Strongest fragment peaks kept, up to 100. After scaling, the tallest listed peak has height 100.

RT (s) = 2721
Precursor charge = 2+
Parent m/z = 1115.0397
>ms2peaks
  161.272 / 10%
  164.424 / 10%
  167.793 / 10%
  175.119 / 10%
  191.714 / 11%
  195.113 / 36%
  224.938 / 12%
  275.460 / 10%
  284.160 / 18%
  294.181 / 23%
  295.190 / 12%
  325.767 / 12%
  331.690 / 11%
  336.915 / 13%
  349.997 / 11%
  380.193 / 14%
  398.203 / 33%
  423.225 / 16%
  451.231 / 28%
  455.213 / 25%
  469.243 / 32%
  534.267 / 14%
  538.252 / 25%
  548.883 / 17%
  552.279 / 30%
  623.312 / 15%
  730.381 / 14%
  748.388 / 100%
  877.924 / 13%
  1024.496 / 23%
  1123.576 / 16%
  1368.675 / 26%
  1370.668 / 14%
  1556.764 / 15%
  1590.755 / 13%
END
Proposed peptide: (+42.01)-LGANATAGYSGTVFEPIDEFK
Assignment confidence: highly likely, 85%
PTMs: acetylation on the N-terminus
Molecular formula: C101H149N23O34
Theoretical neutral mass: 2228.0637 Da
Precursor error: +0.5 ppm
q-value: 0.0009
Protein: Endonuclease I (Fjoh_4721, A5FAP8)
Protein's organism: Flavobacterium johnsoniae
Neutral mass: 2228.065 Da
Order not fixed by the main ion series: L1-A3, T6-Y9, S10-T12, F14-E15, P16-I17, F20-K21
Assignments: b2-H2O (195.11), b3 (284.16), y2 (294.18), b4-H2O (380.19), b4 (398.20), y3 (423.23), b5-H2O (451.23), EPID internal (455.21), b5 (469.24), y4 (538.25), b6-H2O (552.28), b7-H2O (623.31), y6-H2O (730.38), y6 (748.39), y8 (1024.50), y9 (1123.58), y12 (1368.68)

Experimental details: Species: Flavobacterium johnsoniae UW101. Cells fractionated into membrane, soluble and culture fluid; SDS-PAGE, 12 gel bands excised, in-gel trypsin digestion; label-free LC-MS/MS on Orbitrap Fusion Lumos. Experimental condition: strain: UW101; extract: SDS-PAGE gel bands, trypsin digest. Digestion was done with trypsin. The instrument was Orbitrap Fusion Lumos.